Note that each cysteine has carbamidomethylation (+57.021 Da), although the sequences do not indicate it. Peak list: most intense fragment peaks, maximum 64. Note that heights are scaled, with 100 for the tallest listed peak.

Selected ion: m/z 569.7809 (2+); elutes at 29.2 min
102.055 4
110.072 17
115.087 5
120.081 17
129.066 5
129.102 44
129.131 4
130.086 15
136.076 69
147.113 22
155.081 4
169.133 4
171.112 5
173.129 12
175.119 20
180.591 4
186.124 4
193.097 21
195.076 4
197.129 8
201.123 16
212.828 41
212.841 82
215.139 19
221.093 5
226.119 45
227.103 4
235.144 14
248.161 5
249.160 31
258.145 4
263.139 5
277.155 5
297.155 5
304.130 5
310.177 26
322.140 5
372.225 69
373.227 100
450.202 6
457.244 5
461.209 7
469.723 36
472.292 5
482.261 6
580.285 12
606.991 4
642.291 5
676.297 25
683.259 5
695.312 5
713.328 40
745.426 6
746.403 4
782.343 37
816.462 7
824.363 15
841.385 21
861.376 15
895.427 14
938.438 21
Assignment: LSPQACSFTK
Confidence: 99%
Close rivals: nothing close
Monoisotopic mass: 1137.5488 Da | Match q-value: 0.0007 | From protein: Zinc finger protein 318 (ZNF318, Q5VUA4)
Fragment matches: 129.102 = y1-H2O | 713.328 = y6 | 469.723 = y8²⁺ | 147.113 = y1 | 841.385 = y7 | 938.438 = y8 | 120.081 = Imm-F | 201.123 = b2 | 130.086 = y1-NH3 | 824.363 = y7-NH3 | 173.129 = a2 | 461.209 = y8-NH3²⁺ | 482.261 = y4 | 248.161 = y2 | 695.312 = y6-H2O | 642.291 = y5 | 297.155 = internal PQA

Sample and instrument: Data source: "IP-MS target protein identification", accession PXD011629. The sample: material: SDS-PAGE gel band of immunoprecipitate; treatment: immunoprecipitation with monoclonal antibody; extract: antibody pull-down, in-gel digest. enzyme=trypsin. MS2 fragmentation method: HCD.